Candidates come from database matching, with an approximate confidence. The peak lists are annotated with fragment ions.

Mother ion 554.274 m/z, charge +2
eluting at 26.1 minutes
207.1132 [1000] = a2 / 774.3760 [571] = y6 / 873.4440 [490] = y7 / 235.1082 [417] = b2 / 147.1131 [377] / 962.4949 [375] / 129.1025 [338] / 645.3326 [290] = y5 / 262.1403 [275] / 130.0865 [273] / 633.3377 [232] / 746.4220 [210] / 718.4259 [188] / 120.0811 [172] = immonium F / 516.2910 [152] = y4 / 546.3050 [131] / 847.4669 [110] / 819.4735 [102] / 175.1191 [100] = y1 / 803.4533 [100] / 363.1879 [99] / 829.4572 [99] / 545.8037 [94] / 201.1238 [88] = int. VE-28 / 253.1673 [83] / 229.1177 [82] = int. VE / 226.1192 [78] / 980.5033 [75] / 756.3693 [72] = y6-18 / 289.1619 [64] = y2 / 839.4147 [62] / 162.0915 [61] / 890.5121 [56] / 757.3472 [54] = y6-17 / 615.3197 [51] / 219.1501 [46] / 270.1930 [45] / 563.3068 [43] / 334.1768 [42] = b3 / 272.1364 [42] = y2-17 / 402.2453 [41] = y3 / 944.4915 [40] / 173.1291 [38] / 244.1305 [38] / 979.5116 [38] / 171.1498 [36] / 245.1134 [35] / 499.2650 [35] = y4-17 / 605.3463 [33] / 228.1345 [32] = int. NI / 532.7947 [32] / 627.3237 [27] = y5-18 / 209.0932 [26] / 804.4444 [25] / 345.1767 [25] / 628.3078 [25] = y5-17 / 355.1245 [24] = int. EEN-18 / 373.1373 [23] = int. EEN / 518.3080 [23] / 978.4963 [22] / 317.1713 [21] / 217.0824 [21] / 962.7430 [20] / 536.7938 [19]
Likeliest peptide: SFVEENINR (secure, 99%)
Modifications: none
Chemical formula: C47H74N14O17
Calculated mass: 1106.5356 Da
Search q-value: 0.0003
Order taken from the database: S1-F2

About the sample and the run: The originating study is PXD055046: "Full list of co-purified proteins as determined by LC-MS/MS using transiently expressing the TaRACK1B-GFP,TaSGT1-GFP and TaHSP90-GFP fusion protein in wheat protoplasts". Material from Triticum aestivum was analysed. Experimental condition: material: protoplasts; genotype: transient expression of TaSGT1-GFP; treatment: bait TaSGT1-GFP; time: 16 h after transfection; extract: immunoprecipitation eluate. Digested with trypsin. Fragmentation type: HCD.